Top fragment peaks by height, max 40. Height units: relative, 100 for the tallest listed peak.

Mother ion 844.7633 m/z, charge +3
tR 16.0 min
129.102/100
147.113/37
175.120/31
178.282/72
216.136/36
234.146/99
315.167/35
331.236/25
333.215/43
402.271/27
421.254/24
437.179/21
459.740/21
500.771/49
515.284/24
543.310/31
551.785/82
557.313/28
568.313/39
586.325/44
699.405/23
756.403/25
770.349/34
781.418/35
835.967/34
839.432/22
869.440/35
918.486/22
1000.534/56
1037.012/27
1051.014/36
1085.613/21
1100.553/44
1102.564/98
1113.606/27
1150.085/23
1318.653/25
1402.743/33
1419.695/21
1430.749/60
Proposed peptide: GVGKREEIMITSEPSHDSFVVSK (secure)
Formula: C109H178N30O37S | Precursor error: -0.4 ppm | Share of listed intensity explained: 65% | Bonds covered: 11 of 22 | Protein match: Testicular spindle-associated protein SHCBP1L (Shcbp1l, Q3TTP0) | Observed mass: 2531.268 Da
Identified fragments:
y1	147.11
y2	234.15
y3	333.22
y7	781.42
y8	918.49
y8++	459.74
y10	1102.56
y10++	551.79
y12	1318.65
y13	1419.70
b7	756.40
b9	1000.53
b9++	500.77
b10	1113.61
b10++	557.31
b13	1430.75
b19++	1051.01
b20++	1100.55
b21++	1150.09
y2-H2O	216.14
a2	129.10
a13	1402.74
internal-PSHD	437.18

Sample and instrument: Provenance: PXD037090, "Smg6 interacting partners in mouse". Sample from Mus musculus. Adult mouse testis lysate in nondenaturing buffer; IP with anti-SMG6, anti-SMG7 or rabbit IgG on Dynabeads Protein G; washed; nanoLC (C18, 30 min gradient) Orbitrap MS with HCD data-dependent acquisition. Conditions of this sample: material: chromatoid body from testis; genotype: control (Smg6 floxed, Ngn3-Cre negative); extract: DDX4 immunoprecipitation (chromatoid body isolation). Peptides were generated by digestion with trypsin. Precursors were fragmented using HCD; instrument: LTQ Orbitrap Elite.